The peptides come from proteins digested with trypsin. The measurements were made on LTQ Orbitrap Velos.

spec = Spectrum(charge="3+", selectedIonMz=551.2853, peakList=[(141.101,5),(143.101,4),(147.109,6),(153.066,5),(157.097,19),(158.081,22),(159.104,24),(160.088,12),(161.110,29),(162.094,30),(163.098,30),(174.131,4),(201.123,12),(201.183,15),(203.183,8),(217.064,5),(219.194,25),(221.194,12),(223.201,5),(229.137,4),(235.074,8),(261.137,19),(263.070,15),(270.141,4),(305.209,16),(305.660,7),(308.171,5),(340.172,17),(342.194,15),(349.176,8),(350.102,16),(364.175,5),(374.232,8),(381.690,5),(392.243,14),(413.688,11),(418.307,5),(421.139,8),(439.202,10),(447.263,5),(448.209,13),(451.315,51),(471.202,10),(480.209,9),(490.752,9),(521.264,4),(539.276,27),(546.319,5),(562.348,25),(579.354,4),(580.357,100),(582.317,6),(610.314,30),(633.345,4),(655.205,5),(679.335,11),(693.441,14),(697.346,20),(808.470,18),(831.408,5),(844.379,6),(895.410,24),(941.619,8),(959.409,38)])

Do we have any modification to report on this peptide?
Yes. The peptide carries the following: an iTRAQ 8-plex tag on the N-terminus, oxidation on M2, oxidation on M5 and an iTRAQ 8-plex tag on K9.

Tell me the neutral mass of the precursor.
Result 1650.834 Da; calc: (m/z − 1.00728) × 3.

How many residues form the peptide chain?
A total of 9 residues.

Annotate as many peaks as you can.
305.209 cleaved tag
350.102 int SM[+15.9949]D
392.243 b1
421.139 int ASM[+15.9949]D
451.315 y1
521.264 b2-H2O
539.276 b2
546.319 b3-CH4SO
562.348 y2-H2O
580.357 y2
582.317 a3
610.314 b3
633.345 b4-CH4SO
679.335 b4-H2O
693.441 y3
697.346 b4
808.470 y4
844.379 b5
895.410 b6-CH4SO
959.409 b6

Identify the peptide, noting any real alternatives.
1) [+304.2054]-SM[+15.9949]ASM[+15.9949]DIEK[+304.2054] | 0.99

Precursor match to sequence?
Error in ppm: -4.7 (calculated m/z 551.2879).

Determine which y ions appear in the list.
y1, y2, y3 and y4.

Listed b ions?
b1, b2, b3, b4, b5 and b6.

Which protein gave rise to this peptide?
Uncharacterized protein (PTTT1_LOCUS29478, A0A8J9T893), residues 64 to 72.